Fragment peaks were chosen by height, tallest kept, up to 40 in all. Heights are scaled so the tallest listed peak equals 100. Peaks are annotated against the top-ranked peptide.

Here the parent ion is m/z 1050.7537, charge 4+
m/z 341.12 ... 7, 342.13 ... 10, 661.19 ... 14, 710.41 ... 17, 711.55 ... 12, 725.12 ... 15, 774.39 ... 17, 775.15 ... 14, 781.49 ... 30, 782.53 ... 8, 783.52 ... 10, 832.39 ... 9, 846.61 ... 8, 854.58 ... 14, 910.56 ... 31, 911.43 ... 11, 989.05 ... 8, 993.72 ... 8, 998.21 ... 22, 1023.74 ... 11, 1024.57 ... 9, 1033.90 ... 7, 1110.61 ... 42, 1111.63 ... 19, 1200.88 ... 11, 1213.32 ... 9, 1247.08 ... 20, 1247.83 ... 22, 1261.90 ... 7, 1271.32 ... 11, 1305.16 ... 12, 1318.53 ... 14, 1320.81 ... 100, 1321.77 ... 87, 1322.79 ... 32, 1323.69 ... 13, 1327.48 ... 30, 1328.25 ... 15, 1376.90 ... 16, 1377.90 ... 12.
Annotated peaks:
342.13	b3-NH3
710.41	y5
725.12	y12^2+
781.49	y6
782.53	y6 M+1
854.58	b15^2+
910.56	y7
911.43	y7 M+1
1023.74	y8
1110.61	y9
1111.63	y9 M+1
1200.88	y32^3+
1247.08	y22^2+
1320.81	y11
1321.77	y11 M+1
1327.48	b24^2+
1376.90	b25^2+
Putative peptide: NPFNKPNIETGENHN[Deamidated]GQSISNEN[Deamidated]DVKPISIEAPQFYR
Match confidence: long shot, 15%
Alternatives: NPFNKPNIETGENHN[Deamidated]GQSISN[Deamidated]ENDVKPISIEAPQFYR (long shot, 10%); NPFNKPNIETGENHN[Deamidated]GQ[Deamidated]SISNENDVKPISIEAPQFYR (long shot, 10%); NPFNKPNIETGENHN[Deamidated]GQSISNENDVKPISIEAPQ[Deamidated]FYR (long shot, 5%)
Too few site-determining ions to place the modification firmly.

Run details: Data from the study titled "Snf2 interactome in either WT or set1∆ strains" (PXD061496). This one is from Saccharomyces cerevisiae. Recorded for this sample: material: Snf2-GFP affinity purification; extract: GFP nanobody pull-down, in-gel trypsin digest. Proteolysis: trypsin. Analysis was carried out on Orbitrap Fusion. MS2 resolution: low (0.5 m/z tolerance).